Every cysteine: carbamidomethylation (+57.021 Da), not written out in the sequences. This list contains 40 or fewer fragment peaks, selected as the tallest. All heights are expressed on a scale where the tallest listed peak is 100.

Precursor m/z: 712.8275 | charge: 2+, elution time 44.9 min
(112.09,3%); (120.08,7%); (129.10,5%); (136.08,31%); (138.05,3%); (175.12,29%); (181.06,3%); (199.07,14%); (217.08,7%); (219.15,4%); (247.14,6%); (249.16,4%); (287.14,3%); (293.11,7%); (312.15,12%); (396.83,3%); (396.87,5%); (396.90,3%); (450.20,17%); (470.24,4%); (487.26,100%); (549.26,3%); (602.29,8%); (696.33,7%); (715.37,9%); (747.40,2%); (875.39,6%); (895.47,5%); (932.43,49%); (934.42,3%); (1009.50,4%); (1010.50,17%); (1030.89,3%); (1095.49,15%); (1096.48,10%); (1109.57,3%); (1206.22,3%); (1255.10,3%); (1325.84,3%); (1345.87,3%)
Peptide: ESLYGCLDPNTR
Estimated confidence: 0.99
Modified residues: only the fixed ones | Elemental formula: C59H93N17O22S | Calculated mass: 1423.6402 Da | Mass error: +0.2 ppm | Backbone bonds with an ion: 8 of 11 | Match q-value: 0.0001 | Order not fixed by the main ion series: E1-S2, P9-T11
Marked peaks: 112.09: imm. R-NH3 | 136.08: imm. Y | 175.12: y1 | 199.07: b2-H2O | 217.08: b2 | 312.15: b3-H2O | 470.24: y4-NH3 | 487.26: y4 | 602.29: y5 | 715.37: y6 | 875.39: y7 | 932.43: y8 | 1095.49: y9

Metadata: Sample source (organism): Schistosoma mansoni. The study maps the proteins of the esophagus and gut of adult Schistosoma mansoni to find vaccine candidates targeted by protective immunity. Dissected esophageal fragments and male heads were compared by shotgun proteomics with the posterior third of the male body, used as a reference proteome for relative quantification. Sample details: material: esophageal fragment; time: adult, 45 days after mouse infection. Proteins were subjected to digestion with trypsin.